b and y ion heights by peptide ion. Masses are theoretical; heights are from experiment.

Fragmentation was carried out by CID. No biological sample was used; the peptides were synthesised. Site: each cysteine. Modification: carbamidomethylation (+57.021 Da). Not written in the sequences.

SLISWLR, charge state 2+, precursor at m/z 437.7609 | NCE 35
mz[674.40]=100 (y5)
mz[561.31]=56 (y4)
mz[201.12]=44 (b2)
mz[314.21]=23 (b3)
mz[337.70]=15 (y5 2+)
mz[474.28]=10 (y3)
mz[401.24]=6 (b4)
mz[288.20]=5 (y2)
mz[175.12]=2 (y1)
mz[587.32]=2 (b5)
mz[700.40]=2 (b6)

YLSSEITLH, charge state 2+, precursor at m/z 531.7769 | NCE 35
mz[786.40]=100 (y7)
mz[277.15]=34 (b2)
mz[699.37]=11 (y6)
mz[483.29]=9 (y4)
mz[364.19]=6 (b3)
mz[370.21]=6 (y3)
mz[450.25]=6 (y8 2+)
mz[580.26]=5 (b5)
mz[612.34]=5 (y5)
mz[693.35]=4 (b6)
mz[350.19]=3 (y6 2+)
mz[269.16]=2 (y2)
mz[451.22]=2 (b4)
mz[899.48]=2 (y8)
mz[393.70]=1 (y7 2+)

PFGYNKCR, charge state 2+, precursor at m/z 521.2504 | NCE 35
mz[797.37]=100 (y6)
mz[472.72]=68 (y7 2+)
mz[399.19]=32 (y6 2+)
mz[577.29]=20 (y4)
mz[944.44]=17 (y7)
mz[245.13]=13 (b2)
mz[740.35]=12 (y5)
mz[335.15]=9 (y2)
mz[465.21]=9 (b4)
mz[302.15]=8 (b3)
mz[370.68]=8 (y5 2+)
mz[463.24]=8 (y3)
mz[707.35]=6 (b6)
mz[175.12]=3 (y1)
mz[867.38]=3 (b7)
mz[434.19]=2 (b7 2+)
mz[579.26]=2 (b5)

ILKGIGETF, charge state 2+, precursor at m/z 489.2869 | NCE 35
mz[406.75]=100 (b8 2+)
mz[751.40]=99 (y7)
mz[812.49]=46 (b8)
mz[166.09]=33 (y1)
mz[227.18]=28 (b2)
mz[525.38]=24 (b5)
mz[267.13]=15 (y2)
mz[711.44]=15 (b7)
mz[623.30]=10 (y6)
mz[453.20]=9 (y4)
mz[864.48]=9 (y8)
mz[355.27]=2 (b3)
mz[376.20]=2 (y7 2+)
mz[412.29]=2 (b4)
mz[432.74]=2 (y8 2+)
mz[582.40]=2 (b6)
mz[396.18]=1 (y3)

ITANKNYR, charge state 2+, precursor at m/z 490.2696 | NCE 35
mz[433.73]=100 (y7 2+)
mz[383.20]=40 (y6 2+)
mz[452.23]=35 (y3)
mz[765.40]=29 (y6)
mz[580.32]=15 (y4)
mz[694.36]=12 (y5)
mz[347.69]=9 (y5 2+)
mz[215.14]=8 (b2)
mz[642.36]=8 (b6)
mz[175.12]=7 (y1)
mz[403.21]=7 (b7 2+)
mz[528.31]=6 (b5)
mz[805.42]=6 (b7)
mz[400.22]=5 (b4)
mz[866.45]=5 (y7)
mz[338.18]=4 (y2)
mz[290.66]=2 (y4 2+)

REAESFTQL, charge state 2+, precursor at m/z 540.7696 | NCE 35
mz[475.22]=100 (b8 2+)
mz[720.33]=80 (b6)
mz[411.19]=68 (b7 2+)
mz[821.38]=51 (b7)
mz[949.44]=29 (b8)
mz[361.21]=25 (y3)
mz[486.23]=22 (b4)
mz[260.16]=19 (y2)
mz[573.26]=14 (b5)
mz[243.62]=11 (b4 2+)
mz[595.31]=10 (y5)
mz[508.28]=9 (y4)
mz[357.19]=4 (b3)
mz[286.15]=2 (b2)
mz[724.35]=2 (y6)